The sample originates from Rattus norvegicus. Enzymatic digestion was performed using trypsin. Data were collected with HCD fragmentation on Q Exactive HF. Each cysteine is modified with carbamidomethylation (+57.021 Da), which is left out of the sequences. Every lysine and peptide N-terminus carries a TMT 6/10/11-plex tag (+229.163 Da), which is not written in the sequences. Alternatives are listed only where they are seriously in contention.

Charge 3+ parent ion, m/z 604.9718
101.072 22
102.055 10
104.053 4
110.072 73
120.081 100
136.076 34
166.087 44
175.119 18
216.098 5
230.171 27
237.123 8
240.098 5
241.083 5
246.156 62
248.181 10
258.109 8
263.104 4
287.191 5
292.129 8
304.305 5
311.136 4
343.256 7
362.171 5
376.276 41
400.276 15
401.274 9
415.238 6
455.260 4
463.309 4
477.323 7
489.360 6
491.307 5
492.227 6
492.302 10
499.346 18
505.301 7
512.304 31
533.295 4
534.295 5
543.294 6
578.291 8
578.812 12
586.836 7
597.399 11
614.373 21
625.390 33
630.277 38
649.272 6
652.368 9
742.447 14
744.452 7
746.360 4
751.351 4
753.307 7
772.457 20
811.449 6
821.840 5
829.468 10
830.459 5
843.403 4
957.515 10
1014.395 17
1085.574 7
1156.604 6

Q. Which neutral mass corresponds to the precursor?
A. It comes to 1811.894 Da, via (m/z − 1.00728) × 3.

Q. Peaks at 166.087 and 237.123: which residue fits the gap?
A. The distance between the peaks is 71.036, which fits the residue mass of alanine (A), 71.037.

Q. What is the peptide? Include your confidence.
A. GIVDQSQQAYQEAF
Certainty: 0.99
Could also be: none in contention

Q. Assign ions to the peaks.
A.
mz,ion
166.087,y1
237.123,y2
287.191,b1
400.276,b2
499.346,b3
614.373,b4
829.468,b6
957.515,b7
1085.574,b8
1156.604,b9
811.449,b6-H2O
101.072,imm Q
102.055,imm E
120.081,imm F
136.076,imm Y
230.171,intact tag

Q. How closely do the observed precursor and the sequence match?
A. Theoretical m/z = 604.9704, thus error = +2.4 ppm.

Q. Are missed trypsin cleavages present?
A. No missed cleavages.

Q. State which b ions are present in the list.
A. b1, b2, b3, b4, b6, b7, b8 and b9.

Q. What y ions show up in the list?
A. y1 and y2.